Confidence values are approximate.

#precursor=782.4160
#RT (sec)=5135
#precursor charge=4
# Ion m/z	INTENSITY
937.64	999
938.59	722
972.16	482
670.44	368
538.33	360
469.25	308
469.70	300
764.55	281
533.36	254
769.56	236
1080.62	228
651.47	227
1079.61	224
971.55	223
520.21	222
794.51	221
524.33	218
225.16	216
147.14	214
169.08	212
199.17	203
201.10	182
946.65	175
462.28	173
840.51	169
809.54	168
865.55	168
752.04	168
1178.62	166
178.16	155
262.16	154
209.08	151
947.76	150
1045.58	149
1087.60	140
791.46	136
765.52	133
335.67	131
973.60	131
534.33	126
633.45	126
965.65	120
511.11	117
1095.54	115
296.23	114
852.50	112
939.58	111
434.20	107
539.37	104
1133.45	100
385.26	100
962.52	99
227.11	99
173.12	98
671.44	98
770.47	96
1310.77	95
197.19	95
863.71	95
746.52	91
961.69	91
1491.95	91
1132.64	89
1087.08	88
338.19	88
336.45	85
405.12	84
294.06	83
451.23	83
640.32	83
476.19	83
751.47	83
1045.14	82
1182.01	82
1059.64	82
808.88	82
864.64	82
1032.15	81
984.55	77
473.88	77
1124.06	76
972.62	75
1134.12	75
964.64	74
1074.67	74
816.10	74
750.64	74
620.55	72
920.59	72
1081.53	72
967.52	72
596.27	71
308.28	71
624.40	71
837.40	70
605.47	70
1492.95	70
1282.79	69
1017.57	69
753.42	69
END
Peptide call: LLSHSLLVTLAC(cam)H(cam)LPNDFTPAVHASLDK
Conf.: medium
Fragment ions: 147.14 is y_1+ +K; 262.16 is y_2+ +D; 462.28 is y_4+ +SL; 533.36 is y_5+ +A; 670.44 is y_6+ +H; 769.56 is y_7+ +V; 385.26 is y_7++; 840.51 is y_8+ +A; 937.64 is y_9+ +P; 469.25 is y_9++; 1132.64 is y_20++; 967.52 is y_26+++; 538.33 is b_5+; 651.47 is b_6+ +L; 764.55 is b_7+ +L; 964.64 is b_9+ +VT; 752.04 is b_13++; 971.55 is b_17++; 1045.14 is b_18++ +F; 1095.54 is b_19++ +T; 751.47 is y_7-H2O+; 920.59 is y_9-NH3+; 1282.79 is y_12-H2O+; 296.23 is b_3-H2O+; 633.45 is b_6-H2O+; 746.52 is b_7-H2O+; 946.65 is b_9-H2O+; 199.17 is a_2+; 539.37 is b_5+ M+1; 671.44 is y_6+ M+1; 765.52 is b_7+ M+1; 770.47 is y_7+ M+1; 938.59 is y_9+ M+1

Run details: The peptides come from proteins digested with trypsin. The technique used to fragment the peptides was HCD. Low-resolution MS/MS; allow 0.5 m/z on fragment masses.